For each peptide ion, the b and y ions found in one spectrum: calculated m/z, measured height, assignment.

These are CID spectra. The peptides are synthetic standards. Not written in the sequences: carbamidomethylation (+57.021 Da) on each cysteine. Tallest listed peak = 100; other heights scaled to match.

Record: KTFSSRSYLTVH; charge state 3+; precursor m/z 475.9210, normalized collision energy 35
156.0768|20.0 y1
230.1499|1.0 b2
235.1421|1.9 y4++
255.1452|2.8 y2
276.1448|0.3 b5++
354.1954|1.0 b6++
356.1928|2.2 y3
360.1898|0.6 y6++
377.2183|0.2 b3
438.2403|0.8 y7++
464.2504|25.4 b4
469.2769|4.1 y4
481.7563|0.8 y8++
525.2723|7.0 y9++
535.7851|2.9 b9++
551.2824|0.2 b5
586.3090|9.2 b10++
598.8066|55.2 y10++
632.3402|2.0 y5
635.8431|38.8 b11++
649.3304|100.0 y11++
707.3835|0.3 b6
719.3723|0.9 y6
794.4155|0.2 b7
957.4789|0.2 b8
962.5054|0.1 y8
1049.5375|0.5 y9
1070.5629|0.1 b9
1171.6106|0.3 b10

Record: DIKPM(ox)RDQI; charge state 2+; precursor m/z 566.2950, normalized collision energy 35
229.1183|0.5 b2
260.1605|1.5 y2
266.1479|0.1 y4++
357.2133|2.5 b3
375.1874|0.3 y3
379.2049|1.0 b6++
388.1920|4.8 y6++
436.7184|1.4 b7++
452.2395|59.5 y7++
454.2660|1.0 b4
500.7477|7.0 b8++
508.7815|100.0 y8++
531.2885|3.1 y4
601.3014|0.9 b5
678.3239|1.3 y5
757.4025|3.0 b6
775.3767|86.6 y6
872.4294|4.7 b7
903.4717|3.8 y7
1000.4880|0.6 b8

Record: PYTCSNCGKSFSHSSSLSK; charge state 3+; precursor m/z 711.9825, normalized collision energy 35
234.1448|3.6 y2
261.1234|4.9 b2
261.1501|4.9 y5++
347.2289|0.6 y3
362.1711|4.1 b3
373.1956|2.0 y7++
416.7116|0.6 y8++
434.2609|1.1 y4
490.2458|2.1 y9++
521.2930|3.2 y5
522.2017|2.6 b4
533.7618|6.0 y10++
534.7155|0.9 b9++
578.2315|1.6 b10++
608.3250|7.6 y6
609.2337|2.5 b5
626.3200|2.1 y12++
651.7657|3.6 b11++
695.2817|3.6 b12++
706.3354|7.9 y13++
723.2767|1.0 b6
745.3839|5.5 y7
763.3568|6.7 y14++
763.8112|6.7 b13++
806.8729|11.8 y15++
807.3272|11.8 b14++
832.4159|7.8 y8
850.8432|1.7 b15++
883.3073|11.3 b7
886.8882|22.9 y16++
894.3593|2.1 b16++
937.4120|100.0 y17++
940.3287|1.8 b8
950.9012|4.9 b17++
979.4843|5.4 y9
994.4173|8.4 b18++
1018.9437|24.7 y18++
1066.5164|7.8 y10
1068.4237|3.4 b9
1155.4558|0.6 b10
1194.6113|0.3 y11
1251.6328|1.0 y12
1302.5242|0.6 b11
1389.5562|0.6 b12
1411.6635|0.2 y13
1525.7064|0.1 y14
1526.6151|0.1 b13
1612.7384|0.1 y15
1613.6471|0.1 b14

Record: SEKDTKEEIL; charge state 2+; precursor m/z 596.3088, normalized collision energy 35
217.0819|11.7 b2
245.1860|7.3 y2
281.1294|0.1 b5++
345.1768|5.9 b3
366.7105|0.1 y6++
374.2286|1.0 y3
409.6982|5.7 b7++
424.2240|0.6 y7++
460.2038|18.9 b4
474.2195|17.3 b8++
488.2715|44.5 y8++
530.7615|100.0 b9++
552.7928|2.4 y9++
561.2515|17.5 b5
631.3661|5.5 y5
689.3464|11.7 b6
732.4138|16.6 y6
818.3890|6.0 b7
847.4407|24.2 y7
947.4316|19.1 b8
975.5357|10.6 y8
1060.5157|7.6 b9
1104.5782|0.1 y9

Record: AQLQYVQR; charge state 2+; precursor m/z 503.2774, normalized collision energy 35
175.1190|6.5 y1
200.1030|43.6 b2
283.1583|0.1 y4++
303.1775|15.8 y2
313.1870|21.2 b3
347.1876|0.6 y5++
402.2459|16.1 y3
403.7296|13.7 y6++
441.2456|12.5 b4
467.7589|6.1 y7++
565.3093|39.6 y4
604.3090|9.7 b5
693.3679|55.0 y5
703.3774|10.6 b6
806.4519|100.0 y6
831.4359|10.1 b7